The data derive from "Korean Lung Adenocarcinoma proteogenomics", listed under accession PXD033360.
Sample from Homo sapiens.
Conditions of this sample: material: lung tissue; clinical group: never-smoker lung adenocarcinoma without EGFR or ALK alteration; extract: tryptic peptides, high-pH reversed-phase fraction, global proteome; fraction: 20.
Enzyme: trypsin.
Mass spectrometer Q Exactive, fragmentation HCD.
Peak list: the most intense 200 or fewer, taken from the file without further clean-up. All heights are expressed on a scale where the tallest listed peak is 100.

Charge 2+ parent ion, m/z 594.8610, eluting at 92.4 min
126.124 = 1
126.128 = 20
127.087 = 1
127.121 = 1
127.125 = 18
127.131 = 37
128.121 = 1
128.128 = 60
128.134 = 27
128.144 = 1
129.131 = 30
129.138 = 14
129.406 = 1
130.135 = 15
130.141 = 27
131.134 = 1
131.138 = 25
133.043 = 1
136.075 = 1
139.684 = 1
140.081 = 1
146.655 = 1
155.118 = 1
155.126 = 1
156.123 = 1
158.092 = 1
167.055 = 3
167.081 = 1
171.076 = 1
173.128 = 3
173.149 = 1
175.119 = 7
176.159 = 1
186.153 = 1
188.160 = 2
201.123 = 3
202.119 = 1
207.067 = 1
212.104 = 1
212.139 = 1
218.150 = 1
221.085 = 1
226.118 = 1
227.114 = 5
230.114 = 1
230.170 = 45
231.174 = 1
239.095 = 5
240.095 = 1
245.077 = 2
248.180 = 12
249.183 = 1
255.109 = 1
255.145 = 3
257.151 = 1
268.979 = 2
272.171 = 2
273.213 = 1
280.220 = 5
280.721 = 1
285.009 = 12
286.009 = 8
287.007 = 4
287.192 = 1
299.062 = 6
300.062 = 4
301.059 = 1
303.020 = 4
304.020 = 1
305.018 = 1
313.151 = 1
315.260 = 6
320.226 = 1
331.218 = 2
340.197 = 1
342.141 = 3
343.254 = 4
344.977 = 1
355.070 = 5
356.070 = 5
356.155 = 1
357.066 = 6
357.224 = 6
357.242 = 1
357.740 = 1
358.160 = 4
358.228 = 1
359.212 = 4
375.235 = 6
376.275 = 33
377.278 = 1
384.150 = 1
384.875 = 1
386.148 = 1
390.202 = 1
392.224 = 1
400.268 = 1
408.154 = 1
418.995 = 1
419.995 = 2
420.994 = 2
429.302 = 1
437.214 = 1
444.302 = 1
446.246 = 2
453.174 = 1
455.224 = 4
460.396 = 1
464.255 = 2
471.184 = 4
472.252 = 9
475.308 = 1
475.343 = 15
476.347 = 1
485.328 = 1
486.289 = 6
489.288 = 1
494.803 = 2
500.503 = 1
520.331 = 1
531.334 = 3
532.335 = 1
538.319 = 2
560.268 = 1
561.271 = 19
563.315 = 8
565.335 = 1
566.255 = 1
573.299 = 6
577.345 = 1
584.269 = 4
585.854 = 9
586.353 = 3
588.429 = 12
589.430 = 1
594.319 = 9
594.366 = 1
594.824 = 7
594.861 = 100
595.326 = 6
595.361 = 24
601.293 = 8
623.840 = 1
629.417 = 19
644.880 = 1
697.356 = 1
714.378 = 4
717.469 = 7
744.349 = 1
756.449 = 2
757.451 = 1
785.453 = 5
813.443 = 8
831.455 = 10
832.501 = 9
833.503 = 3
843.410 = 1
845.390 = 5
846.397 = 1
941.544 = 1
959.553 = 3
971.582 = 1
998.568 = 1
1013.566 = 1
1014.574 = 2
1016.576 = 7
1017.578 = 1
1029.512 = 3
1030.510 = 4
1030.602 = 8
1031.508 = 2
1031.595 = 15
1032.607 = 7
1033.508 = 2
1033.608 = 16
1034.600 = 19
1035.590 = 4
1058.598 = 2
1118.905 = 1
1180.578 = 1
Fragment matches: y_1 +K(tmt) (376.28); y_2 +V (475.34); y_3 +L (588.43); y_4 +E (717.47); y_5 +D (832.50); y_6²⁺ +R (494.80); y_7²⁺ +S (538.32); b_2 +LS (201.12); b_3 +R (357.22); b_4 +D (472.25); b_5 +E (601.29); b_6 +L (714.38); b_7 +V (813.44); y_6-NH3²⁺ (486.29); y_7-NH3 (1058.60); b_3-NH3 (340.20); b_4-NH3 (455.22); b_5-NH3 (584.27); b_6-NH3 (697.36); a_2 (173.13); a_5 (573.30); a_7 (785.45); precursor-H2O²⁺ (585.85); precursor²⁺ (594.86); int. DEL (358.16); whole tag (230.17); tag reporter (126.12); tag reporter (126.13); tag reporter (127.12); tag reporter (127.13); tag reporter (127.13); tag reporter (128.12); tag reporter (128.13); tag reporter (128.13); tag reporter (129.13); tag reporter (129.14); tag reporter (130.14); tag reporter (130.14); tag reporter (131.13); tag reporter (131.14); whole tag isotope (231.17); y_1 isotope (377.28); y_2 isotope (476.35); precursor-H2O²⁺ isotope (586.35); y_3 isotope (589.43); precursor²⁺ isotope (595.36); y_5 isotope (833.50)
Peptide call: LSRDELVK(tmt) (99%)
Molecular formula: C49[13C]4H94N13[15N]O16 | Mass error: -0.2 ppm | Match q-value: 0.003 | Source protein: Collagen alpha-1(VI) chain (COL6A1, P12109) | Residues: 645-652 | Species: Homo sapiens | Neutral mass: 1187.707 Da